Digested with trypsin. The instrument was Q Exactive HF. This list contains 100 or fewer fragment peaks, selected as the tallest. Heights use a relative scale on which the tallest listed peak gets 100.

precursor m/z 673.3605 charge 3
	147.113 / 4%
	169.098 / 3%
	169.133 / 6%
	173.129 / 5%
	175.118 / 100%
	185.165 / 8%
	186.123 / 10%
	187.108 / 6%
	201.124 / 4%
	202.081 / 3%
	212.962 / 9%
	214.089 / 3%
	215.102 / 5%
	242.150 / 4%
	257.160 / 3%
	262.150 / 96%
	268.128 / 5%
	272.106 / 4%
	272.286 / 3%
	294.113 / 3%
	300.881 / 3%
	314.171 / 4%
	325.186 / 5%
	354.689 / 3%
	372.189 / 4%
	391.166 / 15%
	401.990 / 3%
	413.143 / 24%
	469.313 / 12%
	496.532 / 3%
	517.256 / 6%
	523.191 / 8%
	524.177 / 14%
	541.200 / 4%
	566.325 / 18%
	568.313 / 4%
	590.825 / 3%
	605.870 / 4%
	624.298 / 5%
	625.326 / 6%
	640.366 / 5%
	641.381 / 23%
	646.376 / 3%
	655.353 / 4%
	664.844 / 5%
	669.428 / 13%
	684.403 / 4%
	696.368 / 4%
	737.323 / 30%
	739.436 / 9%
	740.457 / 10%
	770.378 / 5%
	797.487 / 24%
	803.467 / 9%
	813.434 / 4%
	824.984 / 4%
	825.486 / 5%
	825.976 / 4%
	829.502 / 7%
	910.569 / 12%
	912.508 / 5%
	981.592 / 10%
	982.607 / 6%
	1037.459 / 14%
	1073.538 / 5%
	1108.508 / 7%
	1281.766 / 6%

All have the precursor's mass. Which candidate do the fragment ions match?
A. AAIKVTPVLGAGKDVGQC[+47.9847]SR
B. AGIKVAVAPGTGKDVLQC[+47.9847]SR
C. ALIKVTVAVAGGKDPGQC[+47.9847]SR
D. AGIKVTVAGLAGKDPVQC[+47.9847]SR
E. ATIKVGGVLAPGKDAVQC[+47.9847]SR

Which one? D, AGIKVTVAGLAGKDPVQC[+47.9847]SR.

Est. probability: 0.85
Annotated peaks: 173.129 internal VT-CO; 175.118 y1; 186.123 internal GK; 201.124 internal VT; 242.150 b3; 257.160 internal AGK; 262.150 y2; 325.186 internal PVQ; 372.189 internal AGKD; 413.143 y3; 469.313 b5; 523.191 y4-H2O; 524.177 y4-NH3; 541.200 y4; 641.381 b14 2+; 669.428 b7; 737.323 y6; 739.436 b16 2+; 740.457 b8; 797.487 b9; 803.467 b17 2+; 910.569 b10; 981.592 b11; 1037.459 y9; 1108.508 y10; 1281.766 b14